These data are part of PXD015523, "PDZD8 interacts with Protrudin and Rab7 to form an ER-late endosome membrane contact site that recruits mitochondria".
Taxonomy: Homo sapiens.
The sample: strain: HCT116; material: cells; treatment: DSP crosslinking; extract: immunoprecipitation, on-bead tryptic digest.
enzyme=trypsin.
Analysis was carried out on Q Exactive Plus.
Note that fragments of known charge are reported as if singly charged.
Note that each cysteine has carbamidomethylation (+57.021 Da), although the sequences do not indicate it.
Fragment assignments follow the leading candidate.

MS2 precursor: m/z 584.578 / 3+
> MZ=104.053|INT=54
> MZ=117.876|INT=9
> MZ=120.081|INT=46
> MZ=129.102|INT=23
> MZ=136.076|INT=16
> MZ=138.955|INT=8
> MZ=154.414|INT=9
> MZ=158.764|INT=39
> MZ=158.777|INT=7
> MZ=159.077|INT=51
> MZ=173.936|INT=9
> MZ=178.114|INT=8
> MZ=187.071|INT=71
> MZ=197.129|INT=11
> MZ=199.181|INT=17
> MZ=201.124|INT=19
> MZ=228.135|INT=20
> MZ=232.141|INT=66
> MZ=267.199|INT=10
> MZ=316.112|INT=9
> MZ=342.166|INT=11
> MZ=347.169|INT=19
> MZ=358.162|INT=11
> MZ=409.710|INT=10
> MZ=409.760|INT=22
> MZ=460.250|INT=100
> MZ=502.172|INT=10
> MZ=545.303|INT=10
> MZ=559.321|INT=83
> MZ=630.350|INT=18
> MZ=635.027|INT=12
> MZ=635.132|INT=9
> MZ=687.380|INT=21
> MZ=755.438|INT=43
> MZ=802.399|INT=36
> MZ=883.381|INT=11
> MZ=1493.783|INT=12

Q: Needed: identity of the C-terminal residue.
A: Arginine (R)

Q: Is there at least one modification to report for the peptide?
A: None to report.

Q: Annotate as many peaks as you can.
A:
232.141	y2 +GR
347.169	y3 +D
460.250	y4 +L
559.321	y5 +V
630.350	y6 +A
687.380	y7 +G
802.399	y8 +D
187.071	b2 +DA
316.112	b3 +E
502.172	b5 +DA
159.077	a2
228.135	internal GAV
104.053	M immonium

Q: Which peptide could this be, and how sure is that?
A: DAEDAMDAMDGAVLDGR [high, 99%]

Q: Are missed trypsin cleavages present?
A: None.